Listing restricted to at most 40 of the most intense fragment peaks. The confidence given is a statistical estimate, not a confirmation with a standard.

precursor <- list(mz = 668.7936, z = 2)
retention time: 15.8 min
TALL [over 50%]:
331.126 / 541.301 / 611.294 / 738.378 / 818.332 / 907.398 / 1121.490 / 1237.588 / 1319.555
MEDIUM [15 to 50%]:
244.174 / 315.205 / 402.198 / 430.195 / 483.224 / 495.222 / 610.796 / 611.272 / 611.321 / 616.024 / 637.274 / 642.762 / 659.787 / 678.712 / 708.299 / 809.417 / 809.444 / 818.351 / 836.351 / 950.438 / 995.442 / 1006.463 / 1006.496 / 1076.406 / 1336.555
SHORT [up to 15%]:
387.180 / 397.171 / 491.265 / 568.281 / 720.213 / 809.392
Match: NTDVAQS(ph)PEAPK
Match confidence: near certain, 99%
Calculated mass: 1335.5708 Da | Precursor error: +1.4 ppm | Share of listed intensity explained: 56% | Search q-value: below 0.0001 | Protein: Ribosome-binding protein 1 (RRBP1, Q9P2E9) | Residues: 609-620 | Species: Homo sapiens | Observed mass: 1335.573 Da | Residues whose order the peaks leave open: N1-T2, P8-E9, A10-K12
Peaks accounted for: 907.398 y_8 | 541.301 y_5 | 1121.490 y_10 | 331.126 b_3 | 738.378 y_7-98 | 659.787 precursor-18(2+) | 430.195 b_4 | 809.417 y_8-98 | 402.198 a_4 | 708.299 y_6 | 836.351 y_7 | 1006.463 y_9 | 483.224 b_5-18 | 315.205 y_3 | 818.351 y_7-18 | 495.222 y_9-17(2+) | 995.442 b_10-98 | 1076.406 b_10-17

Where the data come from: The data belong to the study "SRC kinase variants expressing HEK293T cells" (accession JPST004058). The sample under study is from Homo sapiens. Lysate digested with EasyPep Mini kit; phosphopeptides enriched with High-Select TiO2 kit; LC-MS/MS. Sample details: strain: HEK293T; material: cell lysate; extract: TiO2 phosphopeptide enrichment. Digestion protease: trypsin.